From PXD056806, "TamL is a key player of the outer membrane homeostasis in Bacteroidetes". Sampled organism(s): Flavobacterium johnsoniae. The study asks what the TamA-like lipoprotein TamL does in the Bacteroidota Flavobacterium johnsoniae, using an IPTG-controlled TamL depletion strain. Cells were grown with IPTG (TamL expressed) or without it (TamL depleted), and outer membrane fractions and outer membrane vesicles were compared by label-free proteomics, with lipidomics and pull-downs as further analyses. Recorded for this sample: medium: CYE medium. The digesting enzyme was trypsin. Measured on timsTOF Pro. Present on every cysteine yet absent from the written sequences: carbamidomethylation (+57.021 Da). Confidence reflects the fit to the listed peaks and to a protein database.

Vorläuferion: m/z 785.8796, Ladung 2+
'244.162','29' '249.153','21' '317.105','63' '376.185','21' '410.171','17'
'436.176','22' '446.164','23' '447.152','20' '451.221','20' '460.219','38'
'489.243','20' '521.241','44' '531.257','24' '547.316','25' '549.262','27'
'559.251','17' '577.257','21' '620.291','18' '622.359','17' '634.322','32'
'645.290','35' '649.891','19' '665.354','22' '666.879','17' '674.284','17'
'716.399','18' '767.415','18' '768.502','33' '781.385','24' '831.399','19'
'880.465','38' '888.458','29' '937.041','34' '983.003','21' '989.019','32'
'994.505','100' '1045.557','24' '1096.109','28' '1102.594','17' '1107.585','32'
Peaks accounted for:
521.24	y4
634.32	y5
781.39	y6
880.47	y7
994.51	y8
1107.59	y9
317.11	b3
577.26	b5
489.24	y8-NH3^2+
446.16	b4-H2O
447.15	b4-NH3
559.25	b5-H2O
674.28	b6-NH3
549.26	a5
376.19	internal DFL
ID: SNDFLNVFLNEMK
ID confidence: 0.99
Modified residues: none
Theoretical neutral mass: 1569.7497 Da
Intensity explained: 46%
Backbone bonds with an ion: 7 of 12
Order taken from the database: S1-D3, N10-K13